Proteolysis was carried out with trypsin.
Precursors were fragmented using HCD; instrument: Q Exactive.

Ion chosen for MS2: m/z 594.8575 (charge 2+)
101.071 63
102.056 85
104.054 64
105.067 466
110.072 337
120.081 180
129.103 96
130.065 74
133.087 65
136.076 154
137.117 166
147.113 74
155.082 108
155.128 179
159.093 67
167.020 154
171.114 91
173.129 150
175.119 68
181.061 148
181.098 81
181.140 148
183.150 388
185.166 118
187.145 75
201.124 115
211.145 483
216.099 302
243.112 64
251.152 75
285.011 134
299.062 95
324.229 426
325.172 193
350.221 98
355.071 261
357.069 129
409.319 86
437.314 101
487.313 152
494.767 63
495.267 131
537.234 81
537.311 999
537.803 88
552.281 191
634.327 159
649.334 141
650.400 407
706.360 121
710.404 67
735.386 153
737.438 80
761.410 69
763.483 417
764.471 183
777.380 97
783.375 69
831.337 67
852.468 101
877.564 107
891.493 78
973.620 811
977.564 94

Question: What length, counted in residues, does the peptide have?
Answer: 11 residues long.

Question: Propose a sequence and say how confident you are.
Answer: SQPLLIPTTGR[+6.0201] (confidence 0.99)

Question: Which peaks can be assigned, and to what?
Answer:
m/z 101.071: imm(Q)
m/z 181.140: y1
m/z 216.099: b2
m/z 324.229: int(PLL)
m/z 437.314: int(PLLI)
m/z 487.313: y9^2+
m/z 537.311: y5
m/z 650.400: y6
m/z 763.483: y7
m/z 973.620: y9

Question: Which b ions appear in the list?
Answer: b2.

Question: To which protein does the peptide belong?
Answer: Growth factor receptor-bound protein 7 (GRB7, Q14451), residues 42 to 52.